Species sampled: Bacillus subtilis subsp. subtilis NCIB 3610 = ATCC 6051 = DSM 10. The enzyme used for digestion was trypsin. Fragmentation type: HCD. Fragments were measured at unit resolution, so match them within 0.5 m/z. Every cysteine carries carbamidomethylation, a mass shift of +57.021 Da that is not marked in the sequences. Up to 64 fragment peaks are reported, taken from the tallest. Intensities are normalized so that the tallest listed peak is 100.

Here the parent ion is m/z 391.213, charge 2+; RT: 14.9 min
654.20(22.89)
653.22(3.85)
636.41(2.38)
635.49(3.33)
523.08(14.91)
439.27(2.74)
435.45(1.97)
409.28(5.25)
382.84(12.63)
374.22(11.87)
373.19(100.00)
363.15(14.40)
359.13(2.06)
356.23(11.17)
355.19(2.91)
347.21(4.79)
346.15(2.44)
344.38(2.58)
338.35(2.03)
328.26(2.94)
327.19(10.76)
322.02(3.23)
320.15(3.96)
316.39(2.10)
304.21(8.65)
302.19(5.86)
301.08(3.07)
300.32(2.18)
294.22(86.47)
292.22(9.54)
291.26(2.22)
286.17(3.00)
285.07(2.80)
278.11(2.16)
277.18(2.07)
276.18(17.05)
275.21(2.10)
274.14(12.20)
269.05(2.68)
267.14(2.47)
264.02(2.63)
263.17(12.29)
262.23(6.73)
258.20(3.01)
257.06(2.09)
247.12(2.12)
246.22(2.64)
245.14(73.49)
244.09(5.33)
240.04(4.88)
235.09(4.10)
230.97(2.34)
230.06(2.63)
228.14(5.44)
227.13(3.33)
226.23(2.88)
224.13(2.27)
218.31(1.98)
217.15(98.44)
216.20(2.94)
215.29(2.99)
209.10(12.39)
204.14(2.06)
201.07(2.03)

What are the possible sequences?
HAISPEK
Probability correct: 0.98

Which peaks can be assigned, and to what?
b2 at 209.10, y2 at 276.18, a3 at 294.22, b3-18 at 304.21, y3-17 at 356.23, y3 at 373.19, y3+i at 374.22, b4 at 409.28

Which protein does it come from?
Cell division protein FtsL (ftsL, Q07867), residues 14 to 20.